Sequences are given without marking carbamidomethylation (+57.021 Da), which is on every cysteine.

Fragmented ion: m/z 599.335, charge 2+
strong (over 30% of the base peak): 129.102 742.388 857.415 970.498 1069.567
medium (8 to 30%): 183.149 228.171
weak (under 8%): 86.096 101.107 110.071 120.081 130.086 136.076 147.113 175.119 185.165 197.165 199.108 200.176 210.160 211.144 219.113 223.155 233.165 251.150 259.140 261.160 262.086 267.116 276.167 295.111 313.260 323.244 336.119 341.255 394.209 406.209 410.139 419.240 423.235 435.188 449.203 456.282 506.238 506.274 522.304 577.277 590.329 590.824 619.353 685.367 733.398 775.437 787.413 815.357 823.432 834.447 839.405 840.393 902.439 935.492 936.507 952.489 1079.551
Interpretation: KVIDGYVFTR (0.99)
Chemical formula: C56H88N14O15 | Share of listed intensity explained: 67% | Backbone bonds with an ion: 9 of 9 | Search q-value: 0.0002 | Cleavage: one end was not made by the enzyme
Fragment ions: y8+ (970.498) | y6+ (742.388) | y7+ (857.415) | y9+ (1069.567) | b2+ (228.171) | imm Y (136.076) | y4+ (522.304) | b2-NH3+ (211.144) | b4+ (456.282) | a1+ (101.107) | prec-NH3++ (590.824) | y1+ (175.119) | b3+ (341.255) | b3-H2O+ (323.244) | b2-H2O+ (210.160) | a2+ (200.176) | y3+ (423.235) | y5+ (685.367) | imm L/I (86.096) | a3+ (313.260) | y3-NH3+ (406.209) | int(DGYV) (435.188) | y2+ (276.167) | y8-H2O+ (952.489) | imm F (120.081) | y2-NH3+ (259.140) | prec-H2O++ (590.329) | y7-H2O+ (839.405) | int(DGY) (336.119) | int(IDGY) (449.203) | b7+ (775.437) | y7-NH3+ (840.393)

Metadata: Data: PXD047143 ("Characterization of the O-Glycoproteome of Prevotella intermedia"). The sample derives from Prevotella intermedia ATCC 25611 = DSM 20706. The sample: strain: ATCC 25611. Digestion protease: trypsin. Spectrometer: Orbitrap Fusion Lumos.